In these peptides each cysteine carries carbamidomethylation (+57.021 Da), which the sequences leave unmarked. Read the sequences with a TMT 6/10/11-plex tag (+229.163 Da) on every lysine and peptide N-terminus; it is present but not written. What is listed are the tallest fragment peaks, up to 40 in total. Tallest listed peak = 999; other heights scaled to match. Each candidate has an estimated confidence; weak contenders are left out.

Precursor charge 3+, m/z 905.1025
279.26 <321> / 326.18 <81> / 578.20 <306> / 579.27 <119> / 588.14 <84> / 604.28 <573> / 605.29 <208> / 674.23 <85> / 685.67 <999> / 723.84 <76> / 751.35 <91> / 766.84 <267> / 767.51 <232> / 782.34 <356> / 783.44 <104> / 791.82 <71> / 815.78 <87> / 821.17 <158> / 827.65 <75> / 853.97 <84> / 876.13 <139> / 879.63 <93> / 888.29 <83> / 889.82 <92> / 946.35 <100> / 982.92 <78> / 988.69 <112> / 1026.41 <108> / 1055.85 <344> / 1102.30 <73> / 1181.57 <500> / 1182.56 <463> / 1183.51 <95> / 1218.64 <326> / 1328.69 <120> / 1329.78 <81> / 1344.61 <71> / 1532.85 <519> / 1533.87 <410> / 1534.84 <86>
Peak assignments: 279.26 [y2], 604.28 [y5], 767.51 [y6], 1181.57 [y10], 1344.61 [y11], 782.34 [b4], 879.63 [b5], 685.67 [b10++], 1532.85 [b11], 766.84 [b11++], 815.78 [b12++], 1055.85 [b16++], 605.29 [y5 M+1], 783.44 [b4 M+1], 1182.56 [y10 M+1], 1533.87 [b11 M+1]
ID: YPEYPPPPQAYPPYGYPPMPY
Confidence in the match: strong
Error: +1.6 ppm | Matched intensity: 67% | Precursor neutral mass: 2712.286 Da | Cleavage: one end was not made by the enzyme | Order taken from the database: Y1-Y4, P6-A10, P13-G15, P17-M19, P20-Y21

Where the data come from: The analysed material came from Paratrimastix pyriformis. The sample: material: cells; tmt channels: differential centrifugation subcellular fractions (LOPIT). For digestion, trypsin was used. The instrument in this experiment was Orbitrap Fusion; ions were fragmented by CID. Expect fragment mass errors of up to 0.5 m/z.